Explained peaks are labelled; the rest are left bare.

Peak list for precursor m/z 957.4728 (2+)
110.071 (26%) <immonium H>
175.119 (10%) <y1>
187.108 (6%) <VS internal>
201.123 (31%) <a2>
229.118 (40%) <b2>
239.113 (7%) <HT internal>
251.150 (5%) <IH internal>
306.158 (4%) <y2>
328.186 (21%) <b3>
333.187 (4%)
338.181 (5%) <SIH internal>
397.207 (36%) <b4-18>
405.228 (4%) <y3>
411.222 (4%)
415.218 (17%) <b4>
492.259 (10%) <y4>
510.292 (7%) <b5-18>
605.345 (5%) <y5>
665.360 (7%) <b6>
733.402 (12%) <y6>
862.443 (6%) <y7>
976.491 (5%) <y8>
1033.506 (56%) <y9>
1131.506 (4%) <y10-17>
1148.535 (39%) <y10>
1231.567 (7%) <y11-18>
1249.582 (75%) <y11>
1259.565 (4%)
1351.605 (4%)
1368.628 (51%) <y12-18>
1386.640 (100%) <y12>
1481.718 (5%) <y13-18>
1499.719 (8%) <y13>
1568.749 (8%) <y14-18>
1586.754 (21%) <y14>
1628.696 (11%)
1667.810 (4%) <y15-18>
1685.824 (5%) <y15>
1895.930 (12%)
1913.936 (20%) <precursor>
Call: DLVSIHTDGNEQLSVMR
How sure: 98%
Other candidates: none
Molecular formula: C79H132N24O29S; Calculated monoisotopic mass: 1912.9313 Da; Precursor mass error: -0.1 ppm; Explained intensity: 95%

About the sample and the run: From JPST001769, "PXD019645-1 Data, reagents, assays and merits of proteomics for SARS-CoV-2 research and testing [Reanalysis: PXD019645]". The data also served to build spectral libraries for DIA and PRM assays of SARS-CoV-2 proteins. Enzymatic digestion was performed using trypsin. Source instrument: Orbitrap Fusion Lumos.